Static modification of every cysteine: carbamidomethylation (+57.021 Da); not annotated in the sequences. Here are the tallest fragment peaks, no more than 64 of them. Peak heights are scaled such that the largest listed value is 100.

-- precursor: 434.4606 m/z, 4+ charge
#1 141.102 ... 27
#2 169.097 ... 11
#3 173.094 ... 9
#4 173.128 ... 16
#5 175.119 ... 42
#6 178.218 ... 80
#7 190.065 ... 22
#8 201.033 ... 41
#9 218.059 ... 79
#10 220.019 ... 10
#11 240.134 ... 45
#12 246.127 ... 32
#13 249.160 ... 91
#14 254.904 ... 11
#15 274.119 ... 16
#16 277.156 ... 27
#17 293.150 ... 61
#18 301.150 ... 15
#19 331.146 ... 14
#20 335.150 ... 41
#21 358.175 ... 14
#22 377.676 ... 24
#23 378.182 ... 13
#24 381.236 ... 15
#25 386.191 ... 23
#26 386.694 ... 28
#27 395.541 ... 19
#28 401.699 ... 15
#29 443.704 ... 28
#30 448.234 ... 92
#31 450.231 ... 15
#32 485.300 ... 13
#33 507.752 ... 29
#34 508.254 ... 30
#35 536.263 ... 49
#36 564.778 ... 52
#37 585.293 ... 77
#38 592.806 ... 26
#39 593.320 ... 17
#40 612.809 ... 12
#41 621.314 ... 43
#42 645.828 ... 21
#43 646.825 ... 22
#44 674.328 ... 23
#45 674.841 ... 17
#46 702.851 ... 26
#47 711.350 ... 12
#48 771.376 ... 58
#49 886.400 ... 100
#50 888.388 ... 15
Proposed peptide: GCLYLK[+114.0429]DWHLCR
Chance of being right: 0.99
Monoisotopic mass: 1733.8130 Da
Matched intensity: 57%
Bonds covered: 10 of 11
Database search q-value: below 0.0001
Protein's organism: Homo sapiens
Explained peaks: y(1) 175.12, y(2) 335.15, y(3) 448.23, y(4) 585.29, y(4)^2+ 293.15, y(5) 771.38, y(5)^2+ 386.19, y(6) 886.40, y(6)^2+ 443.70, y(7)^2+ 564.78, y(8)^2+ 621.31, y(9)^2+ 702.85, b(2) 218.06, b(3) 331.15, y(5)-NH3^2+ 377.68, y(8)-NH3^2+ 612.81, a(2) 190.07, int. LY-CO 249.16, int. LY 277.16, int. K[+114.0429]D 358.18

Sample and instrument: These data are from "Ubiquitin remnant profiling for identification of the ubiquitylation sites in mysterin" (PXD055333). The specimen is from Homo sapiens. Sample conditions: strain: HEK293T; material: cells; genotype: mysterin RZ finger mutant (H4509A) overexpression; extract: K-ε-GG ubiquitin remnant peptide enrichment. Protease used: trypsin. Instrument: Orbitrap Fusion Lumos (fragmentation by HCD).